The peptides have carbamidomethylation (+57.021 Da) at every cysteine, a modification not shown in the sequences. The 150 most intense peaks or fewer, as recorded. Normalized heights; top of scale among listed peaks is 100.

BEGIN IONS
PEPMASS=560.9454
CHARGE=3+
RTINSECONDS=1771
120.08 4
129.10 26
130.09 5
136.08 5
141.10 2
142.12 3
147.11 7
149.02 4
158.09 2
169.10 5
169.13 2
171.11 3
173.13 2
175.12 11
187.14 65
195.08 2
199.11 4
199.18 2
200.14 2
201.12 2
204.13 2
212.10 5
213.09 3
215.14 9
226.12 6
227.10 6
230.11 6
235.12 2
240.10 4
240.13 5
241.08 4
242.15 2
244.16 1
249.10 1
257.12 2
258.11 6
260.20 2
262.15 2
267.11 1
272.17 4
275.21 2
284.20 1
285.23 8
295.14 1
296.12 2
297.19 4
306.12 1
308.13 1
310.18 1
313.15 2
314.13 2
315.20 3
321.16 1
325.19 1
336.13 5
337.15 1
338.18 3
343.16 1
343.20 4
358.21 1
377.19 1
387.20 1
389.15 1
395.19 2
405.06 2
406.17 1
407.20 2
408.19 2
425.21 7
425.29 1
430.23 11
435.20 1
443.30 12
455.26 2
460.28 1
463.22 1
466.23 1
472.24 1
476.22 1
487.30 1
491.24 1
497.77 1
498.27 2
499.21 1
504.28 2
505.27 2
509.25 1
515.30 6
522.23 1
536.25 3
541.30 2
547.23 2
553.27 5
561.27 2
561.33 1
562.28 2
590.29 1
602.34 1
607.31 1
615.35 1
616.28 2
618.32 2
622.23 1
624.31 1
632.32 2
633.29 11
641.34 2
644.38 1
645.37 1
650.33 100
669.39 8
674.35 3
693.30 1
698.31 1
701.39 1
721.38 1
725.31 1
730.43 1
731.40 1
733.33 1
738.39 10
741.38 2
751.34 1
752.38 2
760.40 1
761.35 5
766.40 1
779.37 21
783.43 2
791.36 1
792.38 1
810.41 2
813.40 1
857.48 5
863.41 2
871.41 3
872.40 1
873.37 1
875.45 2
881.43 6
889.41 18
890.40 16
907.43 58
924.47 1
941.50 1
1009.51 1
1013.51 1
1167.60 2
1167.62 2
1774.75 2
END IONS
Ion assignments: 175.12: y1; 262.15: y2; 504.28: y4; 641.34: y5; 738.39: y6; 875.45: y7; 336.13: b3; 435.20: b4; 522.23: b5; 693.30: b8; 158.09: y1-NH3; 624.31: y5-NH3; 463.22: b10-H2O++; 308.13: a3; 407.20: a4
Peptide candidates: {"(pyro)-QSHVSGGGIHPHLESR": "good"}
Modifications: cyclisation to pyroglutamate on the N-terminus; Monoisotopic mass: 1679.8128 Da; Precursor error: +0.9 ppm; Taxon: Schistosoma mansoni

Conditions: Taxon: Schistosoma mansoni. Sample details: material: male head; time: adult, 45 days after mouse infection; sex: male. Digestion protease: trypsin.